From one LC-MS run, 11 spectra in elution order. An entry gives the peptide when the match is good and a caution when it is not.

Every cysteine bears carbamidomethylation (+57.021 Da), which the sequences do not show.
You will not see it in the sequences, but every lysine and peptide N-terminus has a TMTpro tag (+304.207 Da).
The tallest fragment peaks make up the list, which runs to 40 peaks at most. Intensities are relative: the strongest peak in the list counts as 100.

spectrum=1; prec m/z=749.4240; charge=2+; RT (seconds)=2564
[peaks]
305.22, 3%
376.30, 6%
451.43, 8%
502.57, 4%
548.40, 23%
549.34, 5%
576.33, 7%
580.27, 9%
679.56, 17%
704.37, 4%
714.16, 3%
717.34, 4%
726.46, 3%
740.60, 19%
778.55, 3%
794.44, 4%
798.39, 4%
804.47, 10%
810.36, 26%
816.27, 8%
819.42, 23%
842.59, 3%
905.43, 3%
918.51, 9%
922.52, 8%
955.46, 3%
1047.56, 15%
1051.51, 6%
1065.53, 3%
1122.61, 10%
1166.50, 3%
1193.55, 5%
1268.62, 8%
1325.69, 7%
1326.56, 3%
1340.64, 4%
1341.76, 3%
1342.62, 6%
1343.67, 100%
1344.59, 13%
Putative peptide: AAEQDVEK 99%
PTMs: only the fixed ones | Chemical formula: C52[13C]14H110N12[15N]4O22 | Cleavages seen: 7 of 7
Annotated peaks: 376.30 = b1, 451.43 = y1, 548.40 = a3, 576.33 = b3, 580.27 = y2, 679.56 = y3, 704.37 = b4, 740.60 = parent-H2O^2, 794.44 = y4, 819.42 = b5, 905.43 = y5-NH3, 918.51 = b6, 922.52 = y5, 1047.56 = b7, 1051.51 = y6, 1122.61 = y7

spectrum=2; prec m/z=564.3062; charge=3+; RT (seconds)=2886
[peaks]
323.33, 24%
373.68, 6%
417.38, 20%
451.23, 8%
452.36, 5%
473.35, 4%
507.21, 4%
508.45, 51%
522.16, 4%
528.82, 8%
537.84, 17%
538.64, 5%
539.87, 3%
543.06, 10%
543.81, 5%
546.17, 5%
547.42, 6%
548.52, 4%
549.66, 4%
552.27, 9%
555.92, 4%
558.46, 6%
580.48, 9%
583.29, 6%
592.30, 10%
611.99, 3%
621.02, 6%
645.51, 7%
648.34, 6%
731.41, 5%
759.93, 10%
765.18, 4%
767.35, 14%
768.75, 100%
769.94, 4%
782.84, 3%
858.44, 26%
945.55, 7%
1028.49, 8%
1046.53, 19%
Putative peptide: FQYDSTHGK 99%
PTMs: only the fixed ones | Chemical formula: C64[13C]14H117N15[15N]4O22 | Cleavages seen: 6 of 8
Annotated peaks: 323.33 = y3^2, 417.38 = y5^2, 451.23 = y1, 473.35 = b5^2, 508.45 = y2, 552.27 = a2, 580.48 = b2, 592.30 = b7^2, 645.51 = y3, 858.44 = b4, 945.55 = b5, 1028.49 = b6-H2O, 1046.53 = b6

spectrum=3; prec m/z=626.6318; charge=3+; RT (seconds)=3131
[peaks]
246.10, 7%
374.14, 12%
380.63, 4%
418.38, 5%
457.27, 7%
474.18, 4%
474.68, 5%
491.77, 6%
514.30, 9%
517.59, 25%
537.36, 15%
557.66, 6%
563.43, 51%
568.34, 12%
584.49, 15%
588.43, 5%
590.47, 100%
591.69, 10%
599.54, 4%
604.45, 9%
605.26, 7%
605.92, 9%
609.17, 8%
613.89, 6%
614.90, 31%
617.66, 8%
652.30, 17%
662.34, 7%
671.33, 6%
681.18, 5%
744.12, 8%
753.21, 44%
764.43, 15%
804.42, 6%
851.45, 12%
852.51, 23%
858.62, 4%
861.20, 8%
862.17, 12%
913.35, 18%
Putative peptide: LVSCSNCTDYQAR 99%
PTMs: only the fixed ones | Chemical formula: C70[13C]7H125N21[15N]2O27S2 | Cleavages seen: 12 of 12
Annotated peaks: 246.10 = y2, 374.14 = y3, 418.38 = b1, 457.27 = y7^2, 514.30 = y8^2, 517.59 = b2, 537.36 = y4, 557.66 = y9^2, 563.43 = b7^2, 604.45 = b3, 613.89 = b8^2, 652.30 = y5, 662.34 = b9-H2O^2, 671.33 = b9^2, 681.18 = y11^2, 744.12 = b10-H2O^2, 753.21 = y6 or b10^2, 764.43 = b4, 851.45 = b5, 852.51 = b12^2, 913.35 = y7

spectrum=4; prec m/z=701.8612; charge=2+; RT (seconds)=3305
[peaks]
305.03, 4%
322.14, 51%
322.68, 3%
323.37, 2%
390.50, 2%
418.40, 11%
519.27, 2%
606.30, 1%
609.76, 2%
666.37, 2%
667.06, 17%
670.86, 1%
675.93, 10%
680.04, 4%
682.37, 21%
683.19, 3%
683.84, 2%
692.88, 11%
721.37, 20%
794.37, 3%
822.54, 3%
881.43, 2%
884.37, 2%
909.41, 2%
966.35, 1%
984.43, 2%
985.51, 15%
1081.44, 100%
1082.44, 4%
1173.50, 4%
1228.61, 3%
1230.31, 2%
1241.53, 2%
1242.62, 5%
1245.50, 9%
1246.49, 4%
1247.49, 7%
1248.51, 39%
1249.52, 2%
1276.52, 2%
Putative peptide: ITSDTSGDFR 99%
PTMs: only the fixed ones | Chemical formula: C53[13C]7H96N14[15N]2O22 | Cleavages seen: 6 of 9
Annotated peaks: 322.14 = y2, 418.40 = b1, 682.37 = y6, 683.19 = y6 isotope, 692.88 = parent-H2O^2, 721.37 = b4, 822.54 = b5, 884.37 = y8, 985.51 = y9, 1081.44 = b8, 1082.44 = b8 isotope, 1228.61 = b9

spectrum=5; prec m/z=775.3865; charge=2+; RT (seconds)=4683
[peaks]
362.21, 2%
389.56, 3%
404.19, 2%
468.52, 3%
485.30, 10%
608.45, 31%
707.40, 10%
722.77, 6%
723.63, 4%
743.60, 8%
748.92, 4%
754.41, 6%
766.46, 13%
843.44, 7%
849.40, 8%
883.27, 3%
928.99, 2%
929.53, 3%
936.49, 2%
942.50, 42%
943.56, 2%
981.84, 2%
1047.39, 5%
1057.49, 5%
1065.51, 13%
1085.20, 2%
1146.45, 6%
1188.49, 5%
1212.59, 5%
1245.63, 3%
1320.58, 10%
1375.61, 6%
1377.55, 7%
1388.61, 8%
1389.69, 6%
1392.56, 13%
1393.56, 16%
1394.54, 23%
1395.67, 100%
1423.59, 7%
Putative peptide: GMDVAASEFYR 99%
PTMs: only the fixed ones | Chemical formula: C62[13C]7H105N15[15N]2O21S | Cleavages seen: 9 of 10
Annotated peaks: 362.21 = b1, 485.30 = y3, 608.45 = b3, 707.40 = b4, 754.41 = y6-H2O, 766.46 = parent-H2O^2, 843.44 = y7, 849.40 = b6, 936.49 = b7, 942.50 = y8, 943.56 = y8 isotope, 1047.39 = b8-H2O, 1057.49 = y9, 1065.51 = b8, 1188.49 = y10, 1212.59 = b9, 1375.61 = b10

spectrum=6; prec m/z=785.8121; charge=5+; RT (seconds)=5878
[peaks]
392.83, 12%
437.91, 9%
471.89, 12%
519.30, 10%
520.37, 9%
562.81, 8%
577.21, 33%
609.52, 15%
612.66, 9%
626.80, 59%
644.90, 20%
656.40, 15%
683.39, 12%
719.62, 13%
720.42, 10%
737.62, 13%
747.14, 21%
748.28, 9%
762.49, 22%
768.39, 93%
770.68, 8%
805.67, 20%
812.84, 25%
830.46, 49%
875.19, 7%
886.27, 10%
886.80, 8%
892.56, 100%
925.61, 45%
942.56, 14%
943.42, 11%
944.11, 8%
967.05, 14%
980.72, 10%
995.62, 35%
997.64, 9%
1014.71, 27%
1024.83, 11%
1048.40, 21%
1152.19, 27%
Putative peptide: VDHQTGPIVWGEPGTN[+0.9840]GQHAFYQLIHQGTK 65%; else VDHQ[+0.9840]TGPIVWGEPGTNGQHAFYQLIHQGTK 15%
The site of the modification is ambiguous.
Annotated peaks for the leading candidate: 392.83 = b4^2, 437.91 = y5^2, 471.89 = b6^2, 519.30 = b2, 577.21 = b8^2, 609.52 = y3, 626.80 = b9^2, 656.40 = b3, 683.39 = y15^3, 719.62 = b10^2 or y4-H2O, 737.62 = y4, 768.39 = y18^3, 830.46 = y20^3, 892.56 = y21^3, 925.61 = y22^3 or b6-NH3, 942.56 = b6, 995.62 = y24^3, 997.64 = b16^2

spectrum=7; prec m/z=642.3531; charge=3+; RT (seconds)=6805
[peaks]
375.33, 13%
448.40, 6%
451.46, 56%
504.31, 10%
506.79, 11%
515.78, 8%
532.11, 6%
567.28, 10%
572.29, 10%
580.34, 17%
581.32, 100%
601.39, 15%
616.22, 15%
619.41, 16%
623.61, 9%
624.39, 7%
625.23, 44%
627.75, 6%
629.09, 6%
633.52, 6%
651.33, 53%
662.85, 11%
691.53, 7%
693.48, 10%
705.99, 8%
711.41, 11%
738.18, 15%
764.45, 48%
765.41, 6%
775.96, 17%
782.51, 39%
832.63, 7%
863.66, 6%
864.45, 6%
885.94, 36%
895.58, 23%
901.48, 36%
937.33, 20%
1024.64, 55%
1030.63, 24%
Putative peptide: NLSYIEHIFEISR 99%
PTMs: only the fixed ones | Chemical formula: C82[13C]7H138N20[15N]2O25 | Cleavages seen: 9 of 12
Annotated peaks: 375.33 = y3, 448.40 = b5^2, 451.46 = y7^2, 504.31 = y4, 506.79 = y8-H2O^2, 515.78 = y8^2, 572.29 = y9^2 or b7-H2O^2, 581.32 = b7^2, 601.39 = b3-H2O, 619.41 = b3, 629.09 = b8-H2O^2, 633.52 = y5-H2O, 651.33 = y5, 711.41 = b9^2, 764.45 = y6, 775.96 = b10^2, 782.51 = b4, 832.63 = b11^2, 895.58 = b5, 901.48 = y7, 1024.64 = b6, 1030.63 = y8

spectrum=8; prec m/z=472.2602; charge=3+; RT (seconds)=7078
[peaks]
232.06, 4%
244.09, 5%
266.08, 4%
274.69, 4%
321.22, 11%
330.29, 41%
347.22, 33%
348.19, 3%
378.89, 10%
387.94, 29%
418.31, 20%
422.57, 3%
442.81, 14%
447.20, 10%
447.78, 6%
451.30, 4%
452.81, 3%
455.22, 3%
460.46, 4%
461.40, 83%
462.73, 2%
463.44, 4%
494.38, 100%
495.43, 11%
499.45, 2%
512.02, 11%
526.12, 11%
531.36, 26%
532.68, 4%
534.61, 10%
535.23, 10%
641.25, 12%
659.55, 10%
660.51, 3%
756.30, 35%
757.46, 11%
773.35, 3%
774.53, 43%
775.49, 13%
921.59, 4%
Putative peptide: LLQDFFN[+0.9840]GR 95%
PTMs: deamidation on N7 | Chemical formula: C59[13C]7H100N14[15N]2O18 | Cleavages seen: 7 of 8
Annotated peaks: 232.06 = y2, 321.22 = y5^2, 330.29 = b3^2 or y3-NH3, 347.22 = y3, 378.89 = y6^2 or b4-H2O^2, 387.94 = b4^2, 418.31 = b1, 442.81 = y7^2, 461.40 = b5^2, 494.38 = y4, 495.43 = y4 isotope, 499.45 = y8^2, 526.12 = b6-H2O^2, 531.36 = b2, 535.23 = b6^2, 641.25 = y5, 659.55 = b3, 660.51 = b3 isotope, 756.30 = y6, 757.46 = y6 isotope, 774.53 = b4, 775.49 = b4 isotope, 921.59 = b5

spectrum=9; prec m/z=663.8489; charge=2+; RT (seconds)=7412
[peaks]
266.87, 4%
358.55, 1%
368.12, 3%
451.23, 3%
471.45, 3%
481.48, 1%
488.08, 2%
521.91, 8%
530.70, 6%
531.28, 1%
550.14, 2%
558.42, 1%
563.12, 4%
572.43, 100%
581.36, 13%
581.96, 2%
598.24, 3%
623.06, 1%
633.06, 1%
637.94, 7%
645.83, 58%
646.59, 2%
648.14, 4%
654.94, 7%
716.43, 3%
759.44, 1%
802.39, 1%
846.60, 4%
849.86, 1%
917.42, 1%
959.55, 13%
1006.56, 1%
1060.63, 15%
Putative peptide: GYSFSLTTF 90%
PTMs: only the fixed ones | Chemical formula: C57[13C]7H92N10[15N]2O18 | Cleavages seen: 4 of 8
Annotated peaks: 368.12 = y3, 550.14 = y5-H2O, 654.94 = parent-H2O^2, 759.44 = b4, 846.60 = b5, 959.55 = b6, 1060.63 = b7

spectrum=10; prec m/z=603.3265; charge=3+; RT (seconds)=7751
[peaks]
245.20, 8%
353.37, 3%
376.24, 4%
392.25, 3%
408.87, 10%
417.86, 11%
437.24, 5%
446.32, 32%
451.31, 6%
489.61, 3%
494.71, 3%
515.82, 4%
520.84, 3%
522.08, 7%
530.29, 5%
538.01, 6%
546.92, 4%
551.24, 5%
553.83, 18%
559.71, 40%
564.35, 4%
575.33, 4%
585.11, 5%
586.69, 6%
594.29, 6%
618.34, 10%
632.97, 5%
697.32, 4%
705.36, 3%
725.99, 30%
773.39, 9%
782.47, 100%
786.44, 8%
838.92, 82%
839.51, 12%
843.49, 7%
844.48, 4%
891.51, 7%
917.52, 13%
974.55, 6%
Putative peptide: SPESEGPIYEGLIL 90%
PTMs: only the fixed ones | Chemical formula: C76[13C]7H131N15[15N]2O27 | Cleavages seen: 12 of 13
Annotated peaks: 245.20 = y2, 392.25 = b1, 417.86 = b5^2, 446.32 = b6^2, 494.71 = b7^2, 551.24 = b8^2, 618.34 = b3, 632.97 = b9^2, 697.32 = b10^2, 705.36 = b4, 725.99 = b11^2, 773.39 = b12-H2O^2, 782.47 = b12^2, 838.92 = b13^2, 891.51 = b6, 917.52 = y8, 974.55 = y9

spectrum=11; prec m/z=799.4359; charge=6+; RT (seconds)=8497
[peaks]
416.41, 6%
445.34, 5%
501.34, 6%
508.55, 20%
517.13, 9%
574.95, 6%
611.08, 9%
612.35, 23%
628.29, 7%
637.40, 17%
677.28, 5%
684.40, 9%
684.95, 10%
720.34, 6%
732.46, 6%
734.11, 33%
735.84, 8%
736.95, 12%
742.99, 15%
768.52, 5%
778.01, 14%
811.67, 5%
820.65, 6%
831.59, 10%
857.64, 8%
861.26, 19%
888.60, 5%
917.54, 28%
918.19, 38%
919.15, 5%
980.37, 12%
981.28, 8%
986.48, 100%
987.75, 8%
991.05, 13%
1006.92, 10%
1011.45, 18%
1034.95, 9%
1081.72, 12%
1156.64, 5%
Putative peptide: VAEQVGIDKGDIPDLTQAPSSLMETLEQHLNTLEGK selected as M+2 85%
PTMs: only the fixed ones | Chemical formula: C190[13C]21H349N47[15N]6O69S | Cleavages seen: 9 of 35
Annotated peaks: 508.55 = y2, 637.40 = y3, 732.46 = b4, 736.95 = y10^2, 778.01 = y18^3, 831.59 = b5, 861.26 = b11^2, 888.60 = b6, 917.54 = b12^2, 986.48 = y24^3

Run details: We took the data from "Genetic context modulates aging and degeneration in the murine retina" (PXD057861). Sample origin: Mus musculus. The sample: material: retina; mixed conditions: nine mouse strains at 4, 12 and 18 months, both sexes, plus pooled carrier channel. The digest was prepared with trypsin. Instrument = Orbitrap Eclipse; fragmentation = CID. The fragment scans are low resolution (about ±0.5 m/z).